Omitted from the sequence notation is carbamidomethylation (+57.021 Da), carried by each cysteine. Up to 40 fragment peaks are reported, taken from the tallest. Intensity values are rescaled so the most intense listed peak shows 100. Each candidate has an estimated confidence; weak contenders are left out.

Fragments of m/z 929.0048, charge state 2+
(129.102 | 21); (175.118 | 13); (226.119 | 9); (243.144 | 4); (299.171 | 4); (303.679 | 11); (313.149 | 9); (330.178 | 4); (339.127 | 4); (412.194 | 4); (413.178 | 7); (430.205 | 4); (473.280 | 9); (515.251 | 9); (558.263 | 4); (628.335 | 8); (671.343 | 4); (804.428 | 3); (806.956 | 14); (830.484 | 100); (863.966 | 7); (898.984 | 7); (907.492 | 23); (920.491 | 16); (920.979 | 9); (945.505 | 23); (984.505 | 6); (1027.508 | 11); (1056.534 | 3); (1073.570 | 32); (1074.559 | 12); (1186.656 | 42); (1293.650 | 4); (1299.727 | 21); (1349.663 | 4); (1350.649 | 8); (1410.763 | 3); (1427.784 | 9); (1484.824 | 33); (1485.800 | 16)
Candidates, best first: {"[+43.0058]-SNKGQLLQDPFLNALR": "moderate, 80%", "SNK[+43.0058]GQLLQDPFLNALR": "very low, 5%", "something else": "very low, 15%"}
The peaks do not settle the modification site.
Source protein: RNA-binding protein Hfq (hfq, A0A0J5WX68) | Precursor neutral mass: 1855.995 Da
Annotated peaks for the first candidate: [(830.484, "y7"), (1186.656, "y10"), (1484.824, "y13"), (1073.570, "y9"), (945.505, "y8"), (1299.727, "y11"), (920.491, "p-NH3++"), (806.956, "y14++"), (175.118, "y1"), (1027.508, "b9"), (473.280, "y4"), (1427.784, "y12"), (413.178, "b4-NH3"), (863.966, "y15++"), (243.144, "internal-NK"), (412.194, "b4-H2O"), (299.171, "internal-GQL"), (671.343, "b6"), (558.263, "b5"), (430.205, "b4"), (1056.534, "y9-NH3"), (1410.763, "y12-NH3")]

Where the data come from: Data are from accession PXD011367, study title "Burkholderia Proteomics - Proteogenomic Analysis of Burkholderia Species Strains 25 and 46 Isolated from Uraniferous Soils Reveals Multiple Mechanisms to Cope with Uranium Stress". Organism: Burkholderia sp. H5.7(2011). Recorded for this sample: strain: SRS-46; genome: SAMN08567954; material: cells; treatment: untreated (no uranium); dose: 0 µM uranium; time: 1 day; medium: 4 M medium with 0.04% yeast extract. Proteins were cut into peptides with trypsin. Measurements were performed with Q Exactive as the instrument.